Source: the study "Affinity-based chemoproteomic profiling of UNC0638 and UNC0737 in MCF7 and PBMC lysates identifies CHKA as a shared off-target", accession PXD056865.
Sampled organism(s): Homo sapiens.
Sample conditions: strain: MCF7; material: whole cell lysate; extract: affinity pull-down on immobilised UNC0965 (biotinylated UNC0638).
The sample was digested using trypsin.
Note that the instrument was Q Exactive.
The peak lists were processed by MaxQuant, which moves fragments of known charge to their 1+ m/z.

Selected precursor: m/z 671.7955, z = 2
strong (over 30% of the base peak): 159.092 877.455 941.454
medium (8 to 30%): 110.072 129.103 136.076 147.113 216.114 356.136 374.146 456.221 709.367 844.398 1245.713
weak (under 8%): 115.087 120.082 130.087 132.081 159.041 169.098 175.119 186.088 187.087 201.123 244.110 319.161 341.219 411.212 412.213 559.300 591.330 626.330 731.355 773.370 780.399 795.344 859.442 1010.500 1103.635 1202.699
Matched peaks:
ion	m/z
H immonium	110.072
y1-H2O	129.103
y1-NH3	130.087
y1	147.113
b1	159.041
W immonium	159.092
int(PA)	169.098
int(GW-CO)	216.114
int(GW)	244.110
y3	319.161
a3	374.146
y4	456.221
y6	626.330
y7-CH4SO	709.367
y7	773.370
y8-CH4SO	780.399
y8	844.398
y9-CH4SO	877.455
y9	941.454
First choice: [Carbamyl]-DGWPAM[Oxidation]GIHGDK, 70%; else anything else, 30%
Observed mass: 1341.576 Da